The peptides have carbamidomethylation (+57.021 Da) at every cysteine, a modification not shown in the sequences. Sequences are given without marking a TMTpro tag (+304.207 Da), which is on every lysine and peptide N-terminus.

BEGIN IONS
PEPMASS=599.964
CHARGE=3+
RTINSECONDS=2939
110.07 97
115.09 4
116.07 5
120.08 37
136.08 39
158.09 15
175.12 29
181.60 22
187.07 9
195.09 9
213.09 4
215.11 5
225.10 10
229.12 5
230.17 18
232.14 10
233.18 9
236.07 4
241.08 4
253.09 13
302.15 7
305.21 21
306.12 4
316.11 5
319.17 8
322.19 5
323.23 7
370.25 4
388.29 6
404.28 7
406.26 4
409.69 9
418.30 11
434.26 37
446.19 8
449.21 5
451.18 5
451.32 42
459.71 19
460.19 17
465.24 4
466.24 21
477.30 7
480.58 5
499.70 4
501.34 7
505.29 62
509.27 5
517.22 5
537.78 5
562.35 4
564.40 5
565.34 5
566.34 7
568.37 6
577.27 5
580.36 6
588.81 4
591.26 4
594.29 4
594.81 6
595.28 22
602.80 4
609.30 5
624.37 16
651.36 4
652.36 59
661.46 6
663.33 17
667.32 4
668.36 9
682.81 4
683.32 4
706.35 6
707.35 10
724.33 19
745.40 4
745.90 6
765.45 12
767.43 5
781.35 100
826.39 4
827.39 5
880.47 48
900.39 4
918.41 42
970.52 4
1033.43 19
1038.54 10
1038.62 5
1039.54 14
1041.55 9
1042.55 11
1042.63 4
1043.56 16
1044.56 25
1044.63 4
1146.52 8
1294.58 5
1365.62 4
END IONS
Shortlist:
1) EAFIDHGEEFSGR: very strong, 99%
Mods: only the fixed ones | Explained intensity: 62% | Bond coverage: 12 of 12 | Organism: Mus musculus | Neutral mass: 1796.870 Da | Order taken from the database: none
Identified fragments: 781.35 (y7+), 110.07 (immonium H), 505.29 (b2+), 652.36 (b3+), 880.47 (b5+), 918.41 (y8+), 434.26 (b1+), 120.08 (immonium F), 175.12 (y1+), 595.28 (y5+), 305.21 (cleaved tag), 466.24 (y4+), 724.33 (y6+), 1033.43 (y9+), 459.71 (y8++), 624.37 (a3+), 158.09 (y1-NH3+), 253.09 (int. DH), 765.45 (b4+), 225.10 (int. DH-CO), 232.14 (y2+), 187.07 (int. GE), 195.09 (int. HG), 1146.52 (y10+), 319.17 (y3+), 302.15 (y3-NH3+), 477.30 (a2+), 449.21 (y4-NH3+), 517.22 (y9++), 316.11 (int. GEE), 537.78 (b7++), 215.11 (y2-NH3+), 229.12 (int. ID), 509.27 (b6++), 577.27 (y5-H2O+), 900.39 (y8-H2O+), 406.26 (a1+), 683.32 (y12++ 13C), 682.81 (y12++)

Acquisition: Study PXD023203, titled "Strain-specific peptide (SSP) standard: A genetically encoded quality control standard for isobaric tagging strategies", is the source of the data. Source organism: Mus musculus. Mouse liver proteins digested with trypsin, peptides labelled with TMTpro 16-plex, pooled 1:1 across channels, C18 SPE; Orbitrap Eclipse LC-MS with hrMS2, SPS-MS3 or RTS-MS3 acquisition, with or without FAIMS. The sample: material: liver; mixed channels: liver from 8 mouse strains (129S1/SvImJ, A/J, C57BL/6J, CAST/EiJ, NOD/ShiLtJ, NZO/HlLtJ, PWK/PhJ, WSB/EiJ). Cleaved with trypsin. Fragmentation by HCD; spectra measured on Orbitrap Eclipse.